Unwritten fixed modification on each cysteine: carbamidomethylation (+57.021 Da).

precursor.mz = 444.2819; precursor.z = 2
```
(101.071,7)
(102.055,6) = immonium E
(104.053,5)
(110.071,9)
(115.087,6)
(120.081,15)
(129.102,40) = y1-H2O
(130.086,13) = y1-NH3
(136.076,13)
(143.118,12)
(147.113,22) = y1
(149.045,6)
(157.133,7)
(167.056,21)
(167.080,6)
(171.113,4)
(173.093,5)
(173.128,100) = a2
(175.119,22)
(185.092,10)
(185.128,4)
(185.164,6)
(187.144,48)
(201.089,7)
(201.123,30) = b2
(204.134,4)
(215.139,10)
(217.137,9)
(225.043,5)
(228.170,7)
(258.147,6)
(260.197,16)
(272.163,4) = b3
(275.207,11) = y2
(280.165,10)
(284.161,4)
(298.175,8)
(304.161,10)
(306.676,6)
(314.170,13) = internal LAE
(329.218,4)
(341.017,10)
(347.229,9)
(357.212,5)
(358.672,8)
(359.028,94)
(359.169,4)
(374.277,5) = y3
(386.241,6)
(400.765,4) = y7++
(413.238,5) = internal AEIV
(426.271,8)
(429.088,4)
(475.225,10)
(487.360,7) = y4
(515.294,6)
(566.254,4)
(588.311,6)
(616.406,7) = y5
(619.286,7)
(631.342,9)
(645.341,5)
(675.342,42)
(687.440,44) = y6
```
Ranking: {"SLAEIVKK": "very high, 99%"}
Elemental formula: C40H74N10O12; Calculated mass: 886.5488 Da; Protein: V-type proton ATPase subunit C 1 (ATP6V1C1, P21283); Protein positions: 165-172

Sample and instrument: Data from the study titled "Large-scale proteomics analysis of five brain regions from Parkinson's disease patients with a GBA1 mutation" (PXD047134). The sample comes from Homo sapiens. Proteins were subjected to digestion with trypsin. For these measurements the instrument was Q Exactive HF and fragmentation was done by HCD.